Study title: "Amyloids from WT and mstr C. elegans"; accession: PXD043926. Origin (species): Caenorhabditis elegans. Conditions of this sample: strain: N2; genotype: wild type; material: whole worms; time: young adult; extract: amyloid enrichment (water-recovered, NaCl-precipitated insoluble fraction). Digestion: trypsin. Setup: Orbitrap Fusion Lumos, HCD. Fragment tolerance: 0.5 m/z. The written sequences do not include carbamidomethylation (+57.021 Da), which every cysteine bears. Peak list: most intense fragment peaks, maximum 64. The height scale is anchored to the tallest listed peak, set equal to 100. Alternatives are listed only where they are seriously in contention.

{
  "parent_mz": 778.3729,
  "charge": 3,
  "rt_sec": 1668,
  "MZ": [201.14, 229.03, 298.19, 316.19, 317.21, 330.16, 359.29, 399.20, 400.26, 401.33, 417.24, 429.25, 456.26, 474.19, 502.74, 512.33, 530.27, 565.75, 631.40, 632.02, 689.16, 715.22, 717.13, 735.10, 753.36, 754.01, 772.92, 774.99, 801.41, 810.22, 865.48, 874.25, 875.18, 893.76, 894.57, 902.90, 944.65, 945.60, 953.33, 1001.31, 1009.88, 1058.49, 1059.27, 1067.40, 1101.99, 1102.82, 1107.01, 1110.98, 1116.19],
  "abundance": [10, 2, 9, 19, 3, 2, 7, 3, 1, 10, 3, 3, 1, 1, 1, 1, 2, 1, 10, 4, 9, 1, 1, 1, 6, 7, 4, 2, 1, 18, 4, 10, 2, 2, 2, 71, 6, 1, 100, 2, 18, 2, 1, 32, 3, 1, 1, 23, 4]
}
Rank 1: LSDITGQLEDMQERNEDLAR [99%]
PTMs: none; Formula: C94H157N29O38S; Monoisotopic mass: 2332.0965 Da; Intensity explained: 83%; Bond coverage: 11 of 19; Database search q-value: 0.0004; From protein: Myosin-3 (myo-3, P12844); Residues: 932-951
Interpreted peaks: b2 201.14; b3-H2O 298.19; b3 316.19; y3 359.29; a4 401.33; b4 429.25; b5 530.27; y10 2+ 631.40; y11 2+ 689.16; y12 2+ 753.36; y13 2+ 810.22; y14 2+ 874.25; y15 2+ 902.90; y16 2+ 953.33; y17 2+ 1009.88; y18 2+ 1067.40; y19 2+ 1110.98